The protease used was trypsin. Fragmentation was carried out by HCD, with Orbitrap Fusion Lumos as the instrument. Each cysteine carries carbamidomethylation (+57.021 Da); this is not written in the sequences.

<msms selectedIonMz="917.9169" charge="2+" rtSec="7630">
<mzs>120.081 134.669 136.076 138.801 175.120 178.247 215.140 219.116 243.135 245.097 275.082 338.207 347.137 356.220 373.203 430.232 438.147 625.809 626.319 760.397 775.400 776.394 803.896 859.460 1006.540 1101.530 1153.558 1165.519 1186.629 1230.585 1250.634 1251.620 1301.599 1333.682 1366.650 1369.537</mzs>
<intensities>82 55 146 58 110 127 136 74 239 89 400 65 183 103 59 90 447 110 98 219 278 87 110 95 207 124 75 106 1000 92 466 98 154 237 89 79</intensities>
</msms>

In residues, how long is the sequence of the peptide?
Its length is 15 residues.

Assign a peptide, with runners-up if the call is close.
  NCYFPM[+15.9949]FVSNAALER (99%)

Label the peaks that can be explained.
175.120: y1 | 760.397: y7 | 859.460: y8 | 430.232: y8++ | 1006.540: y9 | 1153.558: y10 | 1250.634: y11 | 625.809: y11++ | 275.082: b2 | 438.147: b3 | 1186.629: y11-CH4SO | 120.081: Imm-F | 136.076: Imm-Y